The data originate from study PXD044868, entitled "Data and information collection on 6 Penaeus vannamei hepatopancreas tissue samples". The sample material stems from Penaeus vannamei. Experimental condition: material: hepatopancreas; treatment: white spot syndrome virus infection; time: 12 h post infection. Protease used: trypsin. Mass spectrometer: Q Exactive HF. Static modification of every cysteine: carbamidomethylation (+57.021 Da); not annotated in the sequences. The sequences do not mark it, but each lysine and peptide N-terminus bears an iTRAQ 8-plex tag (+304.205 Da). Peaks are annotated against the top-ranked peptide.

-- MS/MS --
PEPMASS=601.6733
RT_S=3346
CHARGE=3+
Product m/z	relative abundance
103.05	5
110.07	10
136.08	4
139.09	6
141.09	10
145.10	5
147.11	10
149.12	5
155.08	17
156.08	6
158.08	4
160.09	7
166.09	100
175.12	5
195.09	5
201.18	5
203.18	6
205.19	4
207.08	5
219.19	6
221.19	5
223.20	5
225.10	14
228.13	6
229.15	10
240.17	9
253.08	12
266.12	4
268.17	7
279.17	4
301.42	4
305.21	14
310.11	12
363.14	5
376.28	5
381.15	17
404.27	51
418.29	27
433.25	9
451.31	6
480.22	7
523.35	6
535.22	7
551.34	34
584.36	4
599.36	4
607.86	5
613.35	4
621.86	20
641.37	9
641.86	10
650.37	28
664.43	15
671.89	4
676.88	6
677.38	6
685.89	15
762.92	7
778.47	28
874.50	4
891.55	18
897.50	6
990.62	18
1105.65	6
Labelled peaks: 110.07 = immonium H | 155.08 = PG internal | 166.09 = y1 | 195.09 = HG internal | 228.13 = IN internal | 266.12 = HGA internal | 268.17 = PGI internal | 279.17 = y2 | 310.11 = DHG internal | 376.28 = a1 | 381.15 = DHGA internal | 404.27 = b1 | 433.25 = y4 | 523.35 = a2 | 551.34 = b2 | 613.35 = b8-NH3++ | 621.86 = b8++ | 641.37 = b9-H2O++ | 641.86 = b9-NH3++ | 650.37 = b9++ | 664.43 = b3 | 676.88 = b10-H2O++ | 677.38 = b10-NH3++ | 685.89 = b10++ | 762.92 = b12++ | 778.47 = b4 | 891.55 = b5 | 990.62 = b6 | 1105.65 = b7
Likeliest peptide: VFINLVDHGAPGIF
ID confidence: very strong
Mods: only the fixed ones
Formula: C79[13C]7H131N20[15N]O21
Calculated mass: 1802.0034 Da
Error: -2.9 ppm
Matched intensity: 66%
Cleavages seen: 12 of 13
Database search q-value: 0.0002
From protein: legumain (C7M84_021505, A0A423S9E0)
Protein's organism: Penaeus vannamei
Cleavage: one end was not made by the enzyme
Order not fixed by the main ion series: P11-G12